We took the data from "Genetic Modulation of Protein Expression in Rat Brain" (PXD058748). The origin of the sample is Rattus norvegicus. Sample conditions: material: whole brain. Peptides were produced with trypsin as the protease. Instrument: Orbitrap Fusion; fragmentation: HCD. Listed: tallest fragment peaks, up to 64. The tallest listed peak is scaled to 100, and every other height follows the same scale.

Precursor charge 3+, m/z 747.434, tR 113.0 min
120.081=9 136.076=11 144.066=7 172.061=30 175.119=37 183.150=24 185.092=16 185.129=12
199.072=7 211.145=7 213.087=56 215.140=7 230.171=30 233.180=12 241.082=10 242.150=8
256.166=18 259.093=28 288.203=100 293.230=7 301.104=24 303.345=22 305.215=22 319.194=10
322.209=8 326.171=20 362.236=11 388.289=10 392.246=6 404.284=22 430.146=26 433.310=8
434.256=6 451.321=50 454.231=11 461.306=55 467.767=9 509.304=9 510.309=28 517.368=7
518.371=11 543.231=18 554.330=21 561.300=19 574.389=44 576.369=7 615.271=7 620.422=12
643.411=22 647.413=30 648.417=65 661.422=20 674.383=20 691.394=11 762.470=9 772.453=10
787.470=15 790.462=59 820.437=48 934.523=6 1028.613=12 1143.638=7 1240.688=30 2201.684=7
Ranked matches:
- (+304.21)-GVLSEPLPDLQLLTGDIR	0.99
Mods: a TMTpro tag on the N-terminus; Formula: C94[13C]7H171N23[15N]2O31; Theoretical neutral mass: 2239.2748 Da; Bonds covered: 13 of 17; Neutral mass: 2239.280 Da; Stretches of unproven order: P6-L7, L10-Q11, T14-D16
Interpreted peaks: 288.203 = y2+ | 790.462 = b5+ | 461.306 = b2+ | 574.389 = b3+ | 175.119 = y1+ | 1240.688 = y11+ | 643.411 = b4-H2O+ | 305.215 = whole tag | 661.422 = b4+ | 674.383 = y6+ | 326.171 = int(LPD) | 561.300 = y5+ | 787.470 = y7+ | 1028.613 = y9+ | 362.236 = b1+ | 454.231 = int(PDLQ) | 772.453 = b5-H2O+ | 762.470 = a5+ | 433.310 = a2+ | 1143.638 = y10+